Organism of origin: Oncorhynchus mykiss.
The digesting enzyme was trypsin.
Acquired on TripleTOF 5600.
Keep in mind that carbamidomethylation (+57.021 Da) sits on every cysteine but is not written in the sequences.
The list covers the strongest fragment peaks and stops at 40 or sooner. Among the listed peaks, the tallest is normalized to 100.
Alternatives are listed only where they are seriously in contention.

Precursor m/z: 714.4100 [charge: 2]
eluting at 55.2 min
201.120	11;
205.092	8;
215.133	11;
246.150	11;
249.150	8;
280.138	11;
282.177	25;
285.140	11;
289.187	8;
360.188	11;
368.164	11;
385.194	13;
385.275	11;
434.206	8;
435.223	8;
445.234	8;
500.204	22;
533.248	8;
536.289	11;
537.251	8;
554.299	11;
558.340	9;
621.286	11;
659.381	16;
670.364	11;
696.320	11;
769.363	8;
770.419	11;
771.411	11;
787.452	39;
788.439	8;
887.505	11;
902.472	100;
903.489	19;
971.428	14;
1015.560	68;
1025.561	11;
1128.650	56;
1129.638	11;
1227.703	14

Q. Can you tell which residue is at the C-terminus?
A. Arginine, i.e. R.

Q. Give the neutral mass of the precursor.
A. Subtract 1.00728 from the m/z and multiply the result by 2: 1426.805 Da.

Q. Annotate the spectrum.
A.
- y5, 558.340
- y6, 659.381
- y7, 787.452
- y8, 902.472
- y9, 1015.560
- y10, 1128.650
- y11, 1227.703
- b2, 201.120
- y7-NH3, 770.419
- b3-H2O, 282.177

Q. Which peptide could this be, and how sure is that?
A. VTVLLDQTALQAR
Reliability: almost certain, 99%

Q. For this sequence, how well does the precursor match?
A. -6.3 ppm, based on a calculated m/z of 714.4145.

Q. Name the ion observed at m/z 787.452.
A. The peak at m/z 787.452 comes from y7, that is, the last 7 residues (QTALQAR), charge 1+.

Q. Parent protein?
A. Caspase-8 (casp20b, A0A8E8HUL8), residues 175 to 187; number of other genes with the same peptide: 2.

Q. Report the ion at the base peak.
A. m/z 902.472 is labelled y8, which refers to the last 8 residues (DQTALQAR), charge 1+.